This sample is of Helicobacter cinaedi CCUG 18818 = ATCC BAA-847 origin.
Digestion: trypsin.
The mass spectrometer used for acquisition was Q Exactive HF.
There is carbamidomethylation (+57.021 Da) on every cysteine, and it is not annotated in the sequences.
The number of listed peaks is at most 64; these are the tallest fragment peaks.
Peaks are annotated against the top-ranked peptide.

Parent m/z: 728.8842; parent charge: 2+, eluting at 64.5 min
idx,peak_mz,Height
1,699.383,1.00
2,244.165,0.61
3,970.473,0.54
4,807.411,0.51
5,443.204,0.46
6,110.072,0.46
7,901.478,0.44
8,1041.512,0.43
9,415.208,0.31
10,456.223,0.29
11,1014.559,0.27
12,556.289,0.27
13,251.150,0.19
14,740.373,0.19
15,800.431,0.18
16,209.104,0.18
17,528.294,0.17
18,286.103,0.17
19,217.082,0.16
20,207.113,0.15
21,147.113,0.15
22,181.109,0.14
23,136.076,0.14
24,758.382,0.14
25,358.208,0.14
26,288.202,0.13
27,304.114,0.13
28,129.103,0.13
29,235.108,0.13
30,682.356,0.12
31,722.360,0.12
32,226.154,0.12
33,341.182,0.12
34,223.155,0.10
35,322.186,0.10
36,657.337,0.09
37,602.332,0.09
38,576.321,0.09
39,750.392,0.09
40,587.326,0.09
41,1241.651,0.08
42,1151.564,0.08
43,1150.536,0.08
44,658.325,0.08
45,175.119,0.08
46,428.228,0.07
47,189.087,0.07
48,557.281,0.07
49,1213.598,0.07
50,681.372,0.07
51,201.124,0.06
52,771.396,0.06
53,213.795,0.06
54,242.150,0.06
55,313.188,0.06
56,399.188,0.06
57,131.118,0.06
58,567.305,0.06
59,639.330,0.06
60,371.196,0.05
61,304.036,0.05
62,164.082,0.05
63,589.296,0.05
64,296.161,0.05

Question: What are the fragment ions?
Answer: {"110.072": "Imm-H", "129.103": "y1-H2O", "136.076": "Imm-Y", "147.113": "y1", "181.109": "AH-CO internal", "207.113": "a2", "209.104": "AH internal", "223.155": "HL-CO internal", "226.154": "y2-H2O", "235.108": "b2", "244.165": "y2", "251.150": "HL internal", "296.161": "TPP internal", "322.186": "AHL internal", "341.182": "y3-NH3", "358.208": "y3", "415.208": "a4", "443.204": "b4", "456.223": "PPFN internal", "528.294": "a5", "556.289": "b5", "567.305": "y10-H2O^2+", "576.321": "y10^2+", "602.332": "y5", "639.330": "b6-H2O", "657.337": "b6", "682.356": "y6-NH3", "699.383": "y6", "740.373": "b7-H2O", "758.382": "b7", "800.431": "y7", "901.478": "y8", "1014.559": "y9", "1213.598": "b11"}

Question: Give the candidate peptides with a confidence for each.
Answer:
1) AYAHLTTPPFNPK (almost certain, 99%)

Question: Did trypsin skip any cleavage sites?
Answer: There are none.